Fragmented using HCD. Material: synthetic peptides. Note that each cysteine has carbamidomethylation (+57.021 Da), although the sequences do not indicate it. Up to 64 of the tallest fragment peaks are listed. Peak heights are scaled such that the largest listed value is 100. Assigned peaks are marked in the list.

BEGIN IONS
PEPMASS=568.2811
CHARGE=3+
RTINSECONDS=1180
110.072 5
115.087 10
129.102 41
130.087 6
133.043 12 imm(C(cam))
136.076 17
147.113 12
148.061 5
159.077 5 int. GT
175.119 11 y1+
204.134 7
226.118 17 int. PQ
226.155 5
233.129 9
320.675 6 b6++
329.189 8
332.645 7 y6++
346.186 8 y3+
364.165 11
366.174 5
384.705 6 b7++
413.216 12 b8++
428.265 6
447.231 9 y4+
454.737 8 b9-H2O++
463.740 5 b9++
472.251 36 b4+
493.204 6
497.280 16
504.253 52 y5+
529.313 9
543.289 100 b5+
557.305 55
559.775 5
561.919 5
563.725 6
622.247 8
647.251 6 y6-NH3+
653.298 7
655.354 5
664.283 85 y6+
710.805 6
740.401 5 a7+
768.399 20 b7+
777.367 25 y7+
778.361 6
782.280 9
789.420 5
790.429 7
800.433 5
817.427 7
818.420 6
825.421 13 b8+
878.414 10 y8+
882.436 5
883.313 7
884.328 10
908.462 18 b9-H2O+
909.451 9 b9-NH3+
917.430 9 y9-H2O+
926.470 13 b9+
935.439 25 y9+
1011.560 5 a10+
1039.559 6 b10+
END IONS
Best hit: RVTDAPQGTLCGTGNR (99%)
PTMs: only the fixed ones
Calculated mass: 1701.8217 Da
Mass error: -0.1 ppm
Bonds covered: 11 of 15
Observed mass: 1701.821 Da
Order not fixed by the main ion series: R1-D4, G14-N15